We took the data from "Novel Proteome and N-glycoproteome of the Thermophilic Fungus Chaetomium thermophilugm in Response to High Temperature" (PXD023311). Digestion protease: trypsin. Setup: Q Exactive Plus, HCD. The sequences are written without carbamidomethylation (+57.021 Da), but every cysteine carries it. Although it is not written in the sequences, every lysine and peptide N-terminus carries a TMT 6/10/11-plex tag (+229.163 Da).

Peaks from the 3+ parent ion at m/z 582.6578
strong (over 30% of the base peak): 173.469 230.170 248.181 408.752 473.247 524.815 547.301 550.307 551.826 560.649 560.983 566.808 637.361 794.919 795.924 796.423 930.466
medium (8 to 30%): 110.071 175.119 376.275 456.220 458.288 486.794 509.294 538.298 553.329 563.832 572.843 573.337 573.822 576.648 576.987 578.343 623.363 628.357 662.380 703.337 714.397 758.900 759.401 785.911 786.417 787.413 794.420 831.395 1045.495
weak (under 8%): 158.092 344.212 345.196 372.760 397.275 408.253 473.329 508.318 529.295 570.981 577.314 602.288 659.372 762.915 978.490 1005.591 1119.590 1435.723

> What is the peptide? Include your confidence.
NKDVGATEPGSGR
Confidence: 99%

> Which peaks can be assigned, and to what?
* 175.119 = y1
* 473.247 = y5
* 602.288 = y6
* 703.337 = y7
* 831.395 = y9
* 930.466 = y10
* 1045.495 = y11
* 344.212 = b1
* 408.752 = b3++
* 458.288 = b4++
* 486.794 = b5++
* 572.843 = b7++
* 637.361 = b8++
* 714.397 = b10++
* 786.417 = b12++
* 158.092 = y1-NH3
* 456.220 = y5-NH3
* 563.832 = b7-H2O++
* 628.357 = b8-H2O++
* 576.648 = prec-H2O+++
* 576.987 = prec-NH3+++
* 230.170 = tag ion

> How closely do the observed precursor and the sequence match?
From the calculated m/z, 582.6564, an error of +2.4 ppm follows.

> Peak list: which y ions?
y1, y5, y6, y7, y9, y10 and y11.

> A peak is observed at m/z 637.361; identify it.
Peak m/z 637.361 -> b8++: the first 8 residues (NKDVGATE), charge 2+.

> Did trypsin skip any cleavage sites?
Missed cleavages: 1; C-terminal to K2.